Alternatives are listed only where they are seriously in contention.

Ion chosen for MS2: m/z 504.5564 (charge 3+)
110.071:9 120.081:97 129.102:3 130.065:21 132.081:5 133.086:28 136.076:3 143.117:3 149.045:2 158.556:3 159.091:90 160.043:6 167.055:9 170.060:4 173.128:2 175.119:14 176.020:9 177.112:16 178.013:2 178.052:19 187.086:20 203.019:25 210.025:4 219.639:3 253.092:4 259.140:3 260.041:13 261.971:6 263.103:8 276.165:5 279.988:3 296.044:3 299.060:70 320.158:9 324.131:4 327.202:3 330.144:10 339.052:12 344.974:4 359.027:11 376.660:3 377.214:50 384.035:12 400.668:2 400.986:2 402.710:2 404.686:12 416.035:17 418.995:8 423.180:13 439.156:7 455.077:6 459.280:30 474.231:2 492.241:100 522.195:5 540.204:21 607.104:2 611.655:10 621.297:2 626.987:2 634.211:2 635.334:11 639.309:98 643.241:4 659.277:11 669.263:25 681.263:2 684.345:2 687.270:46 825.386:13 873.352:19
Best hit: ADHDTFWFDTTR - 0.99
Chemical formula: C68H90N18O22 | Monoisotopic mass: 1510.6477 Da | Error: -0.2 ppm | Bond coverage: 9 of 11 | Protein match: Phenylalanine--tRNA ligase alpha subunit (pheS, P08312) | Location: 153-164 | Measured neutral mass: 1510.647 Da | Order not fixed by the main ion series: A1-H3
Fragment ions: y1 = 175.12, y2 = 276.17, y3 = 377.21, y4 = 492.24, y5 = 639.31, y5 2+ = 320.16, y6 = 825.39, b3 = 324.13, b4 = 439.16, b5 = 540.20, b6 = 687.27, b7 = 873.35, y2-NH3 = 259.14, y4-H2O = 474.23, y5-H2O = 621.30, y6-NH3 2+ = 404.69, b5-H2O = 522.20, a6 = 659.28, internal DH = 253.09, internal FD = 263.10, immonium H = 110.07, immonium F = 120.08, immonium W = 159.09

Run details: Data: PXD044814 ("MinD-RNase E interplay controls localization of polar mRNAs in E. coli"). The sample derives from Escherichia coli. Recorded for this sample: strain: chi1488 (minicell-producing); material: minicells (cell poles); extract: anti-GFP pull-down of MS2-GFP-bound RNA, on-bead tryptic digest. Peptides were produced with trypsin as the protease. Acquisition instrument: Q Exactive Plus. Fragment m/z values are singly charged equivalents where a charge could be assigned, and as recorded otherwise.